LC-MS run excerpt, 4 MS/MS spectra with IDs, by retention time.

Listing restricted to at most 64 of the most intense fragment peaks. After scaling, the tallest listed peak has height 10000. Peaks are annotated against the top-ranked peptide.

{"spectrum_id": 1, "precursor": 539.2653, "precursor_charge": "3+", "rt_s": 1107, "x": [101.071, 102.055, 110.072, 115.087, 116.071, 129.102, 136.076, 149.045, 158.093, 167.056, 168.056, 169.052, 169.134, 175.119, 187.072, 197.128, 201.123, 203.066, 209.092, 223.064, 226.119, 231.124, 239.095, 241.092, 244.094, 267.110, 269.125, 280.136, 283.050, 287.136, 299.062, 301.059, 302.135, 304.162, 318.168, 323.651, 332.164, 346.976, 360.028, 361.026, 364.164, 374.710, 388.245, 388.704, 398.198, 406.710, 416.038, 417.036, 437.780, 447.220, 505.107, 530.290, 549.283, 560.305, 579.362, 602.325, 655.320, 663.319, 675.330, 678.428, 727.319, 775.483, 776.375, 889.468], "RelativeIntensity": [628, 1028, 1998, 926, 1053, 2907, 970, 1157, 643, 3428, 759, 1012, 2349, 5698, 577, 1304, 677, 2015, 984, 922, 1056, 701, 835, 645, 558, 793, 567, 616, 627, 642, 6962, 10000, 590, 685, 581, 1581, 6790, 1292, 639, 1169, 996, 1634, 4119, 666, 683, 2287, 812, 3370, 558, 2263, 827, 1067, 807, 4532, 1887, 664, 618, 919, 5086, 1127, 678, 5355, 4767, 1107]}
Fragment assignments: 175.119 [y1]; 304.162 [y2]; 447.220 [y3]; 560.305 [y4]; 675.330 [y5]; 776.375 [y6]; 889.468 [y7]; 727.319 [b6]; 364.164 [b6(2+)]; 158.093 [y1-NH3]; 287.136 [y2-NH3]; 226.119 [b2-NH3]; 663.319 [b6-CH4SO]; 332.164 [internal-AM(ox)I]; 102.055 [imm. E]; 110.072 [imm. H]
Match: NKHEAM(ox)ITDLE(me)ER
Confidence in the match: 85%
Mass error: +4.3 ppm; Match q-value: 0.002; Taxon: Homo sapiens; Order taken from the database: N1-M6

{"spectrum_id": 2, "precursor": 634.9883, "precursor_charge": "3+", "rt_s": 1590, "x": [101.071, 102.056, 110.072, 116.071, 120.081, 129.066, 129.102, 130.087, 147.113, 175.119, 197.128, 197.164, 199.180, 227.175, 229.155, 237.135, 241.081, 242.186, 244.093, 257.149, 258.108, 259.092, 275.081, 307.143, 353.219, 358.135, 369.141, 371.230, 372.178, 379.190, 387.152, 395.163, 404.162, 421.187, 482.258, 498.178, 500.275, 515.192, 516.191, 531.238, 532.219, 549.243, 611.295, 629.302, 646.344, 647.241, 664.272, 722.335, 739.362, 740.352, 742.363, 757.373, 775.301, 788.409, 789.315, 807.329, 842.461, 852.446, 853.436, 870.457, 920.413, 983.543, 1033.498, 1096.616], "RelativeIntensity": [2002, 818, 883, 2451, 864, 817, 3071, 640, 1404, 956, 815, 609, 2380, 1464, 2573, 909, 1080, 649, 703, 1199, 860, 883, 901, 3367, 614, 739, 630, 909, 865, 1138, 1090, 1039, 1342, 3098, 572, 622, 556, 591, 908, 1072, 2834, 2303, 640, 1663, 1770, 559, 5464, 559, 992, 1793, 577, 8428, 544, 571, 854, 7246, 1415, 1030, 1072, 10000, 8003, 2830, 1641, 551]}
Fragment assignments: 147.113 [y1]; 307.143 [y2]; 421.187 [y3]; 549.243 [y4]; 664.272 [y5]; 807.329 [y6]; 920.413 [y7]; 1033.498 [y8]; 242.186 [b2]; 371.230 [b3]; 500.275 [b4]; 757.373 [b6]; 379.190 [b6(2+)]; 870.457 [b7]; 983.543 [b8]; 1096.616 [b9]; 129.102 [y1-H2O]; 130.087 [y1-NH3]; 531.238 [y4-H2O]; 532.219 [y4-NH3]; 647.241 [y5-NH3]; 789.315 [y6-H2O]; 395.163 [y6-H2O(2+)]; 353.219 [b3-H2O]; 482.258 [b4-H2O]; 739.362 [b6-H2O]; 740.352 [b6-NH3]; 852.446 [b7-H2O]; 853.436 [b7-NH3]; 842.461 [a7]; 199.180 [internal-II-CO]; 227.175 [internal-II]; 229.155 [internal-LE(me)-CO]; 241.081 [internal-EE-H2O]; 244.093 [internal-DQ]; 257.149 [internal-LE(me)]; 258.108 [internal-EQ]; 259.092 [internal-EE]; 275.081 [internal-NC(cam)]; 358.135 [internal-DQN]; 369.141 [internal-EEQ-H2O]; 372.178 [internal-LEE]; 387.152 [internal-EEQ]; 516.191 [internal-EEEQ]; 101.071 [imm. Q]; 102.056 [imm. E]
Match: KLEEEQIILE(me)DQNC(cam)K
Confidence in the match: 90%
Mass error: +1.4 ppm; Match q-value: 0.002; Taxon: Homo sapiens; Order taken from the database: K1-L2, E5-Q6

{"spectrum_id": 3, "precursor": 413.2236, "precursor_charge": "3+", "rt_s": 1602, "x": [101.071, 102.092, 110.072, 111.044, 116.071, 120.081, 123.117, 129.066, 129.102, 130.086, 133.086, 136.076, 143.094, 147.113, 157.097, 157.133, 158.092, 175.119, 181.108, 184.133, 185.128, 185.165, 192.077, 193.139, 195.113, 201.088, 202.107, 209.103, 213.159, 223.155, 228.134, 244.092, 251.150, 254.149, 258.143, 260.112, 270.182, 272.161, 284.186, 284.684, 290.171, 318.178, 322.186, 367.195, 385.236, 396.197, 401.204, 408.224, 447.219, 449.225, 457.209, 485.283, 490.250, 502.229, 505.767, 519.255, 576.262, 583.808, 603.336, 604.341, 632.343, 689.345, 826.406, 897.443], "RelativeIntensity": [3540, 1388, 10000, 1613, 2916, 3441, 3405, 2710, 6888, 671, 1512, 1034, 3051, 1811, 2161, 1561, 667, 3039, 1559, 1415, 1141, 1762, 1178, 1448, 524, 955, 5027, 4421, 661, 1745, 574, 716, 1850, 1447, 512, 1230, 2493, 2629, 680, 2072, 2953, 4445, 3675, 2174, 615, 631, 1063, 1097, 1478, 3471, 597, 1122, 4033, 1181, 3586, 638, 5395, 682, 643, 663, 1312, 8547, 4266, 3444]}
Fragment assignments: 175.119 [y1]; 318.178 [y2]; 447.219 [y3]; 576.262 [y4]; 689.345 [y5]; 826.406 [y6]; 897.443 [y7]; 449.225 [y7(2+)]; 505.767 [y8(2+)]; 583.808 [y10(2+)]; 129.066 [b2]; 228.134 [b3]; 158.092 [y1-NH3]; 101.071 [a2]; 270.182 [internal-GVL]; 322.186 [internal-LAH]; 110.072 [imm. H]
Match: AGVLAHLEEE(me)R
Confidence in the match: 85%
Mass error: +2.2 ppm; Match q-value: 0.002; Order taken from the database: none

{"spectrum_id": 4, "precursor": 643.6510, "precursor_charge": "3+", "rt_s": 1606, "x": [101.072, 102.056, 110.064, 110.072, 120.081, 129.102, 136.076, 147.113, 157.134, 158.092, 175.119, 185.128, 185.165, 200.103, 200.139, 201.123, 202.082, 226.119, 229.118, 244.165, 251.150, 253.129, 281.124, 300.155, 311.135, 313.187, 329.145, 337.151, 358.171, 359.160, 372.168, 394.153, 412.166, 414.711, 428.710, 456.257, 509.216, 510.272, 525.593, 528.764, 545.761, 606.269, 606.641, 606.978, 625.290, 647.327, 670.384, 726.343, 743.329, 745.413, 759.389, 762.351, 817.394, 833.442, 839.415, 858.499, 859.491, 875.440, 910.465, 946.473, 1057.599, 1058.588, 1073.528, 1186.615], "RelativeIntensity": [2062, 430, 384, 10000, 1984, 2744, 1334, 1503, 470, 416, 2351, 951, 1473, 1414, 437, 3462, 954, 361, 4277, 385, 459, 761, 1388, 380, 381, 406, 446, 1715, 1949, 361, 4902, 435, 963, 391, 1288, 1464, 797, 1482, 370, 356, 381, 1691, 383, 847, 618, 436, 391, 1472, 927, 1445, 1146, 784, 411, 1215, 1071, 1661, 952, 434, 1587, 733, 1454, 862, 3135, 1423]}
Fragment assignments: 175.119 [y1]; 510.272 [y4]; 625.290 [y5]; 726.343 [y6]; 839.415 [y7]; 910.465 [y8]; 1073.528 [y9]; 1186.615 [y10]; 759.389 [y13(2+)]; 281.124 [b2]; 412.166 [b3]; 509.216 [b4]; 606.269 [b5]; 743.329 [b6]; 372.168 [b6(2+)]; 428.710 [b7(2+)]; 545.761 [b9(2+)]; 158.092 [y1-NH3]; 394.153 [b3-H2O]; 253.129 [a2]; 157.134 [internal-AI-CO]; 185.128 [internal-AI]; 251.150 [internal-HI]; 110.072 [imm. H]; 136.076 [imm. Y]
Match: HE(me)MPPHIYAITDTAYR
Confidence in the match: 90%
Mass error: +3.2 ppm; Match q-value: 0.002; Taxon: Homo sapiens; Order taken from the database: H1-E2, T13-Y15

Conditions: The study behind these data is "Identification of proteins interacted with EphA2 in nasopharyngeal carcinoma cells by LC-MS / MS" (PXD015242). Taxonomy: Homo sapiens. Sample conditions: strain: 5-8F nasopharyngeal carcinoma cell line; material: cell lysate; health: nasopharyngeal carcinoma; extract: anti-EphA2 co-immunoprecipitate, SDS-PAGE in-gel tryptic digest. The protease used was trypsin. Recorded with HCD fragmentation (instrument: Q Exactive).